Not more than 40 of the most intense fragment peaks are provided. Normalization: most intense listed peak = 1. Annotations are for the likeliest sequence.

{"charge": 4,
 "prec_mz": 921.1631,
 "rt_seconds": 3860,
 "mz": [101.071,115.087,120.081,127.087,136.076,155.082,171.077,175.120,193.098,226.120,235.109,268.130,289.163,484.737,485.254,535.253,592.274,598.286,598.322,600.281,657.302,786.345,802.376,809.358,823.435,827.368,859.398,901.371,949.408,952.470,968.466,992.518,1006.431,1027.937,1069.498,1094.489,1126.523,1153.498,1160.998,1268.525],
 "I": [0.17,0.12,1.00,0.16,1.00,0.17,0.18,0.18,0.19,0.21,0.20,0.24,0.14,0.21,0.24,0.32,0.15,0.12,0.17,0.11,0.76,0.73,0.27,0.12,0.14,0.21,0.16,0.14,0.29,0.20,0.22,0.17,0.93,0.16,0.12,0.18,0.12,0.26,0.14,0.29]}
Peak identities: 101.071 (immonium Q) | 120.081 (immonium F) | 127.087 (int(GP-28)) | 136.076 (immonium Y) | 155.082 (int(GP)) | 171.077 (int(P(ox)G)) | 175.120 (y1) | 226.120 (int(GPA)) | 268.130 (int(GPP(ox))) | 485.254 (y3) | 535.253 (int(PP(ox)GPP(ox)G)) | 600.281 (y4) | 657.302 (y5) | 786.345 (y6) | 809.358 (b10-18) | 827.368 (b10) | 949.408 (y7) | 1006.431 (y8) | 1094.489 (b13) | 1153.498 (y9) | 1160.998 (y22^2) | 1268.525 (y10)
Putative peptide: GSQGSQGPAGPP(ox)GPP(ox)GP(ox)PGPP(ox)GPSGGGYDFGYEGDFYR (confidence 15%); or GSQGSQGPAGP(ox)PGPP(ox)GPP(ox)GPP(ox)GPSGGGYDFGYEGDFYR (confidence 15%)
Neutral mass: 3680.623 Da

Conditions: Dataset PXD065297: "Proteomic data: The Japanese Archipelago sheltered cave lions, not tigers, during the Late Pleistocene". Sample details: organism: Panthera leo; material: bone; setting: modern museum specimen; extract: ammonium bicarbonate extraction, trypsin digestion. The protease used was trypsin. Recorded with HCD fragmentation (instrument: Orbitrap Exploris 480).